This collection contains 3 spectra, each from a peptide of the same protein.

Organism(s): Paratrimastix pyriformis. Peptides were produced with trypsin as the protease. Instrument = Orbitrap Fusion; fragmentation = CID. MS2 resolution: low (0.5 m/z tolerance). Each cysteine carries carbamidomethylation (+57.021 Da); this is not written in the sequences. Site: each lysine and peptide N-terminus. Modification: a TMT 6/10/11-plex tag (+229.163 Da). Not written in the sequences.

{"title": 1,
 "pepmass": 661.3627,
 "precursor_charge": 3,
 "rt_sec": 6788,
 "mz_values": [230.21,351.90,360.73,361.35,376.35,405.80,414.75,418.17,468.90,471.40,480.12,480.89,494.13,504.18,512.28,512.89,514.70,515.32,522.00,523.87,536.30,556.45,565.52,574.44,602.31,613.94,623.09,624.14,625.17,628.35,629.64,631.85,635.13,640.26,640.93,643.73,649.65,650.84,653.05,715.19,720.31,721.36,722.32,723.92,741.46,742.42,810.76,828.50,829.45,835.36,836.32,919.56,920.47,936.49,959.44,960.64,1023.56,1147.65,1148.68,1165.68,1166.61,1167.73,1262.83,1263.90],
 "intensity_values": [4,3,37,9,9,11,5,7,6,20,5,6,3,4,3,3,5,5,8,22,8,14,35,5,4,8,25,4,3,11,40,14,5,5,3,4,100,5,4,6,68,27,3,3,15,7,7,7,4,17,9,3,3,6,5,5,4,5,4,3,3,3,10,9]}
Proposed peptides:
1. TIAIISMSTDPSCK (confidence 99%)
Interpreted peaks:
360.73: y4^2+
376.35: y1
418.17: y5^2+
471.40: b7-H2O^2+
512.28: y7^2+
515.32: b3
523.87: b8^2+
536.30: y2
565.52: b9-H2O^2+
574.44: b9^2+
623.09: b10-H2O^2+
628.35: b4
631.85: b10^2+
720.31: y4
721.36: y4 13C
723.92: b12^2+
741.46: b5
742.42: b5 13C
828.50: b6
829.45: b6 13C
835.36: y5
836.32: y5 13C
936.49: y6
959.44: b7
1023.56: y7
1147.65: b9
1148.68: b9 13C
1262.83: b10
1263.90: b10 13C

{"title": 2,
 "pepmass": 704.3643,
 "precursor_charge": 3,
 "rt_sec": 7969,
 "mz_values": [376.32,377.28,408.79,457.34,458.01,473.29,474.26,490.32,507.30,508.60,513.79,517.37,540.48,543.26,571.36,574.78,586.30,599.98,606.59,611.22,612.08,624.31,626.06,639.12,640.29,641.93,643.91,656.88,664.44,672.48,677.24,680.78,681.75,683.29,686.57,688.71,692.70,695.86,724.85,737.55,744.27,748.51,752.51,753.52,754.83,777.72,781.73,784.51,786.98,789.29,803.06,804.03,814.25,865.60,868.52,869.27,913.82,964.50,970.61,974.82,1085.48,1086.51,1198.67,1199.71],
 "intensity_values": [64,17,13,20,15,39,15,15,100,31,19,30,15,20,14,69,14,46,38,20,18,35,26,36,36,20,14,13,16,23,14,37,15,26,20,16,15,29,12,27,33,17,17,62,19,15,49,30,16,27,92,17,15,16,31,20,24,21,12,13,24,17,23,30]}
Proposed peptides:
1. EGPISAWDICM(ox)VMK (confidence 99%)
Interpreted peaks:
376.32: y1
377.28: y1 13C
457.34: y5^2+
490.32: y2-NH3
507.30: y2
543.26: b8^2+
571.36: y7^2+
599.98: b9^2+
606.59: y3
664.44: y8^2+
753.52: y4 or b11^2+
784.51: b6
803.06: b12^2+
868.52: b13^2+
970.61: b7
1085.48: b8
1086.51: b8 13C
1198.67: b9

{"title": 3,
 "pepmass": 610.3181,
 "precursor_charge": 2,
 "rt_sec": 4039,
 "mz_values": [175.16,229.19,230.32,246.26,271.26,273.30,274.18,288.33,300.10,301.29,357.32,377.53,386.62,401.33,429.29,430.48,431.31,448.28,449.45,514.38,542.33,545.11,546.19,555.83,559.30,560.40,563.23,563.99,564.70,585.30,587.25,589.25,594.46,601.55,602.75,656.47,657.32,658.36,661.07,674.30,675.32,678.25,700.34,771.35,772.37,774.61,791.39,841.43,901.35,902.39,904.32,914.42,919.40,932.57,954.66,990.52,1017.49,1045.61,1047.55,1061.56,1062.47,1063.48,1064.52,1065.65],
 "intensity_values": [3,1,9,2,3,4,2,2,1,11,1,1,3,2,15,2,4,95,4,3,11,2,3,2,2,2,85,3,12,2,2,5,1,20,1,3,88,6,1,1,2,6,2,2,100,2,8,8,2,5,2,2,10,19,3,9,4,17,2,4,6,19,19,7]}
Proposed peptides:
1. AQLDDCLR (confidence 99%)
Interpreted peaks:
175.16: y1
271.26: y2-NH3
301.29: b1
429.29: b2
430.48: b2 13C
448.28: y3
449.45: y3 13C
514.38: a3
542.33: b3
546.19: y4-NH3
563.23: y4
601.55: prec-H2O^2+
657.32: b4
658.36: b4 13C
678.25: y5
772.37: b5
791.39: y6
901.35: y7-H2O
902.39: y7-NH3
914.42: b6-H2O
919.40: y7
932.57: b6
1017.49: a7
1045.61: b7

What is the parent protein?
Ornithine aminotransferase (PAPYR_2291, A0ABQ8URU6).

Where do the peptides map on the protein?
TIAIISMSTDPSCK (162-175), EGPISAWDICMVMK (369-382), AQLDDCLR (407-414).

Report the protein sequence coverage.
8%, that is 36 of 435 residues.